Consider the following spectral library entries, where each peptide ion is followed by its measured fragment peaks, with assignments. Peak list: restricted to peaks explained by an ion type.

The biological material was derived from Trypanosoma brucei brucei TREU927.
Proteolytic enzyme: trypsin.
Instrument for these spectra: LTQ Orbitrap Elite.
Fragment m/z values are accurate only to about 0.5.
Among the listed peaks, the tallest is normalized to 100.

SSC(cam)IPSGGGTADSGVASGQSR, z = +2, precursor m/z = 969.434
peak_mz = 335.15; abundance = 6; ion = b3
peak_mz = 447.24; abundance = 8; ion = y4
peak_mz = 534.39; abundance = 12; ion = y5
peak_mz = 605.28; abundance = 16; ion = y6
peak_mz = 737.04; abundance = 14; ion = y17-H2O 2+
peak_mz = 746.01; abundance = 100; ion = y17 2+
peak_mz = 802.50; abundance = 20; ion = y18 2+
peak_mz = 848.54; abundance = 22; ion = y9
peak_mz = 849.59; abundance = 8; ion = y9 13C
peak_mz = 945.41; abundance = 6; ion = y10-H2O
peak_mz = 960.44; abundance = 7; ion = precursor-H2O 2+
peak_mz = 1034.63; abundance = 12; ion = y11
peak_mz = 1035.66; abundance = 6; ion = y11 13C
peak_mz = 1090.39; abundance = 5; ion = b12
peak_mz = 1135.55; abundance = 5; ion = y12
peak_mz = 1192.68; abundance = 4; ion = y13
peak_mz = 1249.81; abundance = 7; ion = y14
peak_mz = 1306.64; abundance = 10; ion = y15
peak_mz = 1315.68; abundance = 5; ion = b15-H2O
peak_mz = 1333.74; abundance = 18; ion = b15
peak_mz = 1404.69; abundance = 5; ion = b16
peak_mz = 1472.68; abundance = 12; ion = y17-H2O
peak_mz = 1490.73; abundance = 91; ion = y17
Confidence in the match: near certain, 99%

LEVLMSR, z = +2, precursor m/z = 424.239
peak_mz = 175.13; abundance = 4; ion = y1
peak_mz = 215.11; abundance = 29; ion = a2
peak_mz = 243.06; abundance = 76; ion = b2
peak_mz = 262.10; abundance = 8; ion = y2
peak_mz = 342.15; abundance = 27; ion = b3
peak_mz = 393.09; abundance = 27; ion = y3
peak_mz = 415.37; abundance = 23; ion = precursor-H2O 2+
peak_mz = 455.31; abundance = 9; ion = b4
peak_mz = 506.28; abundance = 30; ion = y4
peak_mz = 507.39; abundance = 6; ion = y4 13C
peak_mz = 605.34; abundance = 100; ion = y5
peak_mz = 606.32; abundance = 16; ion = y5 13C
peak_mz = 734.47; abundance = 4; ion = y6
Confidence in the match: near certain, 99%

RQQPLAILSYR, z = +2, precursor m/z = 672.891
peak_mz = 268.16; abundance = 8; ion = b2-NH3
peak_mz = 285.09; abundance = 11; ion = b2
peak_mz = 664.20; abundance = 100; ion = precursor-H2O 2+
peak_mz = 694.45; abundance = 11; ion = b6
peak_mz = 807.50; abundance = 13; ion = b7
peak_mz = 892.64; abundance = 5; ion = a8
peak_mz = 920.67; abundance = 13; ion = b8
peak_mz = 921.58; abundance = 8; ion = b8 13C
peak_mz = 932.57; abundance = 14; ion = y8
peak_mz = 933.69; abundance = 6; ion = y8 13C
peak_mz = 1007.61; abundance = 7; ion = b9
peak_mz = 1060.60; abundance = 9; ion = y9
peak_mz = 1170.66; abundance = 9; ion = b10
peak_mz = 1188.75; abundance = 12; ion = y10
peak_mz = 1189.66; abundance = 7; ion = y10 13C
Confidence in the match: near certain, 99%